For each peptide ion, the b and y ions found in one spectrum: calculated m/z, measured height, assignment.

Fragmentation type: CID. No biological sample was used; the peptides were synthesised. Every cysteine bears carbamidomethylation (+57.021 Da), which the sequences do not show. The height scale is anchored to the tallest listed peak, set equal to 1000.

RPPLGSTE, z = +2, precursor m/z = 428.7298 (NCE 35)
709.399=1000 (b7)
608.352=541 (b6)
249.108=475 (y2)
148.060=377 (y1)
355.203=328 (b7^2)
254.161=312 (b2)
464.298=279 (b4)
351.214=246 (b3)
603.298=246 (y6)
521.319=213 (b5)
393.162=131 (y4)
336.140=98 (y3)

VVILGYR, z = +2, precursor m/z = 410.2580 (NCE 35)
621.372=1000 (y5)
395.204=370 (y3)
199.144=360 (b2)
508.288=240 (y4)
312.228=200 (b3)
425.312=170 (b4)
311.190=90 (y5^2)
338.182=20 (y2)
482.334=20 (b5)
720.440=20 (y6)

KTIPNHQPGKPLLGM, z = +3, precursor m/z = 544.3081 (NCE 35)
812.470=1000 (y8)
410.227=640 (b7^2)
751.911=590 (y14^2)
644.845=350 (y12^2)
691.389=240 (b6)
406.739=210 (y8^2)
701.387=140 (y13^2)
346.198=100 (b6^2)
530.301=100 (y5)
819.447=100 (b7)
712.922=90 (b13^2)
741.433=90 (b14^2)
470.768=60 (y9^2)
656.380=50 (b12^2)
343.234=40 (b3)
207.080=30 (y2)
487.264=30 (b9^2)
715.417=30 (y7)
458.754=20 (b8^2)
554.330=20 (b5)
320.164=10 (y3)
596.319=10 (y11^2)
599.838=10 (b11^2)
658.396=10 (y6)
940.528=10 (y9)

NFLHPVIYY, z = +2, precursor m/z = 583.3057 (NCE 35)
821.467=1000 (b7)
984.530=960 (b8)
345.145=730 (y2)
492.769=720 (b8^2)
182.081=230 (y1)
512.262=150 (b4)
708.383=150 (b6)
458.229=110 (y3)
654.350=110 (y5)
452.750=100 (y7^2)
904.493=90 (y7)
526.284=50 (y8^2)
557.297=40 (y4)
791.409=40 (y6)
262.119=20 (b2)
375.203=20 (b3)
411.237=20 (b7^2)
396.208=10 (y6^2)

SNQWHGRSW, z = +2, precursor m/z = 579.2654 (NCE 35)
505.252=1000 (y4)
642.311=1000 (y5)
828.390=530 (y6)
477.220=340 (b8^2)
653.279=330 (b5)
433.704=230 (b7^2)
516.220=200 (b4)
330.141=170 (b3)
478.728=150 (y7^2)
535.749=140 (y8^2)
448.230=110 (y3)
866.402=110 (b7)
292.129=80 (y2)
956.449=70 (y7)
202.082=60 (b2)
414.699=50 (y6^2)
710.300=50 (b6)
321.659=40 (y5^2)
953.434=30 (b8)
205.097=20 (y1)

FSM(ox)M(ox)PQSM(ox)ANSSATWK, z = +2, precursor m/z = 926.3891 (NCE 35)
1323.600=1000 (y12)
809.339=326 (y14^2)
864.421=302 (y8)
529.179=279 (b4)
1098.488=279 (y10)
793.384=209 (y7)
679.341=186 (y6)
434.240=163 (y3)
592.309=163 (y5)
735.821=163 (y13^2)
1011.456=140 (y9)
754.290=116 (b6)
1173.437=116 (b10)
1260.469=116 (b11)
1470.635=116 (y13)
333.192=93 (y2)
382.143=93 (b3)
662.304=93 (y12^2)
988.357=93 (b8)
1418.538=93 (b13)
505.277=70 (y4)
1059.394=70 (b9)
613.777=47 (y11^2)
841.322=47 (b7)
1519.586=47 (b14)
1705.666=47 (b15)
1226.547=23 (y11)
1347.501=23 (b12)

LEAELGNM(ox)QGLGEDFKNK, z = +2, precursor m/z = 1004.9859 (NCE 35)
883.923=1000 (y16^2)
837.410=800 (y7)
1453.674=700 (y13)
536.319=660 (y4)
1473.653=560 (b14)
783.883=540 (y14^2)
651.346=310 (y5)
1172.562=280 (b11)
950.494=240 (y8)
1282.610=230 (y11)
1566.758=190 (y14)
1396.653=180 (y12)
727.362=170 (b7)
848.404=160 (y15^2)
1358.626=150 (b13)
874.398=140 (b8)
1748.816=130 (b16)
1620.721=110 (b15)
780.389=100 (y6)
931.933=90 (b17^2)
1135.574=90 (y10)
948.444=80 (y17^2)
1007.516=80 (y9)
389.251=70 (y3)
443.214=70 (b4)
556.298=60 (b5)
1059.478=50 (b10)
314.171=40 (b3)
613.319=40 (b6)
1229.583=40 (b12)
698.830=30 (y12^2)
1766.838=30 (y16)
1862.859=30 (b17)
641.808=20 (y11^2)
1695.801=20 (y15)
568.291=10 (y10^2)